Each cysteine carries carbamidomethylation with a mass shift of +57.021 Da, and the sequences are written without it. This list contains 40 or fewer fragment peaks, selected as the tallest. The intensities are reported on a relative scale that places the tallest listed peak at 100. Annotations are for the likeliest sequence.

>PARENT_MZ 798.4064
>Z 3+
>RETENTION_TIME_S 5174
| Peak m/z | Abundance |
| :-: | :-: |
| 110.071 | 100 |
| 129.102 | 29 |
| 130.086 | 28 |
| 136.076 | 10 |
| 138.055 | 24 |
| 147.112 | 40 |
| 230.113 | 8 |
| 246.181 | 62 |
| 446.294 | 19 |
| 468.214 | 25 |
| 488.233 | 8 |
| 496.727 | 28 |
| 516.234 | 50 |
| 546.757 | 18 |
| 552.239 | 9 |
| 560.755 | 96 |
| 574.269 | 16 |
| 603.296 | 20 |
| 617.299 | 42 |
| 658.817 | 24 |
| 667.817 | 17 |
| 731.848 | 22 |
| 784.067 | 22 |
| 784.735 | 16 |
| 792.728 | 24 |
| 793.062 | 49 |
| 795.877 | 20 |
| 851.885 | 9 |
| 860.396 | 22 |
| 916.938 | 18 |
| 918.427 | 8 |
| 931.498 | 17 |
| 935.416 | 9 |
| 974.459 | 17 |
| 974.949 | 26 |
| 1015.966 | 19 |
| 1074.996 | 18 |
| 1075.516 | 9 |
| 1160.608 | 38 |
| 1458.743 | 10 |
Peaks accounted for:
y1	147.112
y2	246.181
y4	446.294
y8	931.498
y10	1160.608
b5	516.234
b9	935.416
b9++	468.214
b10++	496.727
b11++	560.755
b12++	617.299
b13++	667.817
b14++	731.848
b15++	795.877
b16++	860.396
b17++	916.938
b18++	974.459
y1-H2O	129.102
y1-NH3	130.086
b11-NH3++	552.239
b13-H2O++	658.817
b16-NH3++	851.885
b19-H2O++	1015.966
parent-NH3+++	792.728
internal TQ	230.113
immonium H	110.071
parent-NH3+++ M+1	793.062
Hits:
  (+43.01)-RGAGMPGQHGQITQQELDTVVK (confidence 0.99)
Mods: carbamylation on the N-terminus
Chemical formula: C99H165N33O34S
Calculated monoisotopic mass: 2392.1917 Da
Mass error: +2.4 ppm
Bond coverage: 13 of 21
Protein: Protein ERGIC-53 (LMAN1, P49257)
Location: 373-394
Species: Homo sapiens
Neutral mass: 2392.197 Da

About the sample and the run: Taxon: Homo sapiens. Sample details: material: cultured cells; method: SILAC triplex (light, medium, heavy), Q Exactive HCD DDA; mixed cell types: embryonic stem cells, embryonic stem cell-derived MSC, bone marrow-derived MSC; extract: cytosolic protein fraction; fraction: 7. Digest: trypsin. Tandem mass spectra were obtained by HCD.